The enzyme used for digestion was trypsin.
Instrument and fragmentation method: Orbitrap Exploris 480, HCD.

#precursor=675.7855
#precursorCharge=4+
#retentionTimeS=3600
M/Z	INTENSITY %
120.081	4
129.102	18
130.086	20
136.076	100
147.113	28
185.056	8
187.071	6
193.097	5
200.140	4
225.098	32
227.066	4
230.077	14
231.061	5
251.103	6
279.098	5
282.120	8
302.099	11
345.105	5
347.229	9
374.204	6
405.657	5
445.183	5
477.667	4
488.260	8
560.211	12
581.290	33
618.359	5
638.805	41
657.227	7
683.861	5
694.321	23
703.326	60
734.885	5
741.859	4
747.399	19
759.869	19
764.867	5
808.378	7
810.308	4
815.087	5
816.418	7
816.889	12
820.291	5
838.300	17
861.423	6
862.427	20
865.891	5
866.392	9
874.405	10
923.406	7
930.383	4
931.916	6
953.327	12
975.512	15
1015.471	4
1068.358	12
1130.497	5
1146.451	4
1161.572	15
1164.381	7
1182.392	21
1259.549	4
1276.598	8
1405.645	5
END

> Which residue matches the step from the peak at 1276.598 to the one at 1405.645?
Delta = 129.047; match: glutamate (E) (residue mass 129.043).

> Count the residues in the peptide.
23 residues long.

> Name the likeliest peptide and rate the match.
SHGYDDYDDNLEDGEIDERDSLK (confident)

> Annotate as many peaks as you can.
129.102 (y1-H2O), 130.086 (y1-NH3), 136.076 (Imm-Y), 147.113 (y1), 187.071 (GE internal), 225.098 (b2), 230.077 (DN internal), 231.061 (DD internal), 251.103 (YD-CO internal), 279.098 (YD internal), 282.120 (b3), 302.099 (EDG internal), 345.105 (DDN internal), 347.229 (y3), 374.204 (y6^2), 445.183 (b4), 488.260 (y8^2), 560.211 (b5), 581.290 (y10^2), 618.359 (y5), 638.805 (y11^2), 657.227 (b6-H2O), 694.321 (y12-H2O^2), 703.326 (y12^2), 747.399 (y6), 759.869 (y13^2), 808.378 (y14-NH3^2), 810.308 (a7), 816.889 (y14^2), 820.291 (b7-H2O), 838.300 (b7), 862.427 (y7), 865.891 (y15-NH3^2), 866.392 (y15-NH3^2 13C), 874.405 (y15^2), 923.406 (y16-NH3^2), 931.916 (y16^2), 953.327 (b8), 975.512 (y8), 1068.358 (b9), 1161.572 (y10), 1164.381 (b10-H2O), 1182.392 (b10), 1276.598 (y11), 1405.645 (y12)

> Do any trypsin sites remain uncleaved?
The chain stayed uncut after R19, which makes 1.